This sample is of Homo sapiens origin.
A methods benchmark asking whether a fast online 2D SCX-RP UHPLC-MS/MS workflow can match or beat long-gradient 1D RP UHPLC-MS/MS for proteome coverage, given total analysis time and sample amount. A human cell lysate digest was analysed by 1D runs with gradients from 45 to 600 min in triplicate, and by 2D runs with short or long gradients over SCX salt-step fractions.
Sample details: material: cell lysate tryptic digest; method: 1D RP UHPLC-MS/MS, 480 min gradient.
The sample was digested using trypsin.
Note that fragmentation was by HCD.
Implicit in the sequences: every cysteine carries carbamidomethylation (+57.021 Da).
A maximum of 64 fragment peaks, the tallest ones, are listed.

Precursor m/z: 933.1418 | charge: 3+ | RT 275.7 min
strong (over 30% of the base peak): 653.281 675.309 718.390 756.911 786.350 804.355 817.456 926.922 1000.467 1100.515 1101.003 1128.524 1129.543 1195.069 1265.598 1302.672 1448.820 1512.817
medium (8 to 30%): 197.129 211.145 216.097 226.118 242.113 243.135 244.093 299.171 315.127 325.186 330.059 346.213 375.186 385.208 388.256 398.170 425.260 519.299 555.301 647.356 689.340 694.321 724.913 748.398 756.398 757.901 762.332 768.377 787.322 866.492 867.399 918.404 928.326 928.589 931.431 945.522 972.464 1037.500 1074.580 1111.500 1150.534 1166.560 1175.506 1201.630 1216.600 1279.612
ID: (+43.01)-NPSTNFQEPVQPLTQQQVAQMQLK (confidence 90%)
Modifications: carbamylation on the N-terminus
Theoretical neutral mass: 2796.3865 Da
Mass error: +6.1 ppm
Cleavages seen: 9 of 23
Organism: Homo sapiens
Measured neutral mass: 2796.404 Da
Fragment matches: 388.26 y3 | 519.30 y4 | 647.36 y5 | 718.39 y6 | 817.46 y7 | 945.52 y8 | 1201.63 y10 | 1302.67 y11 | 1512.82 y13 | 756.91 y13++ | 748.40 y13-NH3++ | 299.17 internal QVA | 325.19 internal PVQ | 675.31 internal PSTNFQ